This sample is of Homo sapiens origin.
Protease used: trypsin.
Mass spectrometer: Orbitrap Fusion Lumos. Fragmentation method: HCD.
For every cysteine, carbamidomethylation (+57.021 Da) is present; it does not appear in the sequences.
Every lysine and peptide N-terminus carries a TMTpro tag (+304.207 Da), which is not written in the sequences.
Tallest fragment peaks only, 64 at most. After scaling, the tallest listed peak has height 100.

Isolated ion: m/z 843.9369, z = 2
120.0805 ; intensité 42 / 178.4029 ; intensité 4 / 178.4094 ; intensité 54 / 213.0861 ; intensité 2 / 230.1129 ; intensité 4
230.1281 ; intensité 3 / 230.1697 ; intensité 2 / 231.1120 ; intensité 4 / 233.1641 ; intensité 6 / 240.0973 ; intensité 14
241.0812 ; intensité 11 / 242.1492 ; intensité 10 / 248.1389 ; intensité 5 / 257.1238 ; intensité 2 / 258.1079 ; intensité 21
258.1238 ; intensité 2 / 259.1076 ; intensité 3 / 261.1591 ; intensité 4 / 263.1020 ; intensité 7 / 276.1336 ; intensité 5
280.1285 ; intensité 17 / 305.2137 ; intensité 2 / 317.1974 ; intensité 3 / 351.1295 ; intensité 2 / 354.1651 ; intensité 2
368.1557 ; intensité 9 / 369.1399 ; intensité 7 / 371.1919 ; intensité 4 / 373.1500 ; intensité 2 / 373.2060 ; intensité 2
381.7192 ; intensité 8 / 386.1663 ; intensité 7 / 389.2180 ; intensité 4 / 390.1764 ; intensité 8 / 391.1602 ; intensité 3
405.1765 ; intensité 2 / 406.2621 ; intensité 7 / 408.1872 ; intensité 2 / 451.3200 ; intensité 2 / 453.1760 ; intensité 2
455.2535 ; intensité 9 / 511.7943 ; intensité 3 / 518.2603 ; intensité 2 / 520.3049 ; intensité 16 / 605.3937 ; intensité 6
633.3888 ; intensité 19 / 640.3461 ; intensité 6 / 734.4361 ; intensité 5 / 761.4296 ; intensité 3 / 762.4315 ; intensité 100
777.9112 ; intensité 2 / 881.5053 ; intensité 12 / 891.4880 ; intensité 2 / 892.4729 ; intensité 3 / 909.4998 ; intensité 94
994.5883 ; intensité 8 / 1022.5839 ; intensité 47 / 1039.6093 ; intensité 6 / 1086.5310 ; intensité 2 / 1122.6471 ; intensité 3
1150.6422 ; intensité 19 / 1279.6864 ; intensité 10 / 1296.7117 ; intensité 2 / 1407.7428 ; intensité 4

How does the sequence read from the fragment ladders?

Precursor at m/z 843.9369 and 2+, hence neutral mass 1685.859 Da.

b series, reading in from the N-terminus, initial value a proton (1.007):
b1 406.2621: +405.2548 = T with the terminal +304.21
b2 520.3049: +114.0428 = N
b3 633.3888: +113.0839 = L/I
b4 762.4315: +129.0427 = E
b5 909.4998: +147.0683 = F
b6 1022.5839: +113.0841 = L/I
b7 1150.6422: +128.0583 = Q
b8 1279.6864: +129.0442 = E
b9 1407.7428: +128.0564 = Q
Subtracting water and the last b ion from MH+: 261.11 = perhaps F + N (order unknown)

Result: TNLEFLQEQ(261.11 Da), incomplete where a mass is shown. Leu and Ile weigh the same, so both are written L.

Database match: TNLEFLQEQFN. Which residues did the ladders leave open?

261.11 = FN (calculated 261.111)
The peptide's calculated mass is 1685.859 Da.

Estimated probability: 99%
Assigned peaks:
120.0805	imm F
230.1129	int QE-CO
233.1641	int FL-CO
240.0973	int QE-H2O
242.1492	int LQ
248.1389	int QF-CO
258.1079	int QE
261.1591	int FL
263.1020	y2-NH3
276.1336	int QF
280.1285	y2
305.2137	intact tag
368.1557	int QEQ-H2O
371.1919	int LQE
386.1663	int QEQ
389.2180	int FLQ
390.1764	y3-H2O
391.1602	y3-NH3
405.1765	int EQF
406.2621	b1
408.1872	y3
518.2603	int EFLQ
520.3049	b2
605.3937	a3
633.3888	b3
734.4361	a4
762.4315	b4
881.5053	a5
891.4880	b5-H2O
892.4729	b5-NH3
909.4998	b5
994.5883	a6
1022.5839	b6
1122.6471	a7
1150.6422	b7
1279.6864	b8
1407.7428	b9